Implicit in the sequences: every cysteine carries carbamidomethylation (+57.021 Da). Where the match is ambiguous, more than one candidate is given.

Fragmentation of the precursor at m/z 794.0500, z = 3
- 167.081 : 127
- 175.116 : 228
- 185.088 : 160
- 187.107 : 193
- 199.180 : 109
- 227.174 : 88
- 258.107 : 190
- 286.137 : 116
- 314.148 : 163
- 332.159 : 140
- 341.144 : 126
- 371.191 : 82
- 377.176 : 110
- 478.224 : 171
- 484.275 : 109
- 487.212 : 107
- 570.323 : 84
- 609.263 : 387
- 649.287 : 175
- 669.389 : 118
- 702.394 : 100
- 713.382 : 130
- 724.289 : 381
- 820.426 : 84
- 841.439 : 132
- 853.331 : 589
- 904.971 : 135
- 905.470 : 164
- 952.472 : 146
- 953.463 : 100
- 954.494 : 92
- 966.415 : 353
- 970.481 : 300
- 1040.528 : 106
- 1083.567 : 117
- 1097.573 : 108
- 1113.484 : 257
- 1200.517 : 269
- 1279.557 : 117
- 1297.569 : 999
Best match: LLQETQQEIPSFLEDMTSDR (prob. 99%)
Mods: none; Intensity explained: 76%; Cleavages seen: 15 of 19; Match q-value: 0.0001; Neutral mass: 2379.128 Da; Residues the ladder does not order: Q3-E4, T5-Q6, S18-D19
Annotation:
1297.569  y11
853.331  y7
609.263  y5
724.289  y6
966.415  y8
970.481  b8
1200.517  y10
1113.484  y9
175.116  y1
258.107  internal QE
649.287  y11^2+
478.224  y4
314.148  internal PSF-18
952.472  b8-18
332.159  internal PSF
841.439  b7
713.382  b6
1279.557  y11-18
1083.567  b9
377.176  y3
484.275  b4
199.180  a2
487.212  internal QETQ
227.174  b2
371.191  internal LQE

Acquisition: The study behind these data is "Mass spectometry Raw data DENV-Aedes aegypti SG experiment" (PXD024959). Species in the dataset: Aedes aegypti and Dengue virus. Protein digestion was performed with trypsin.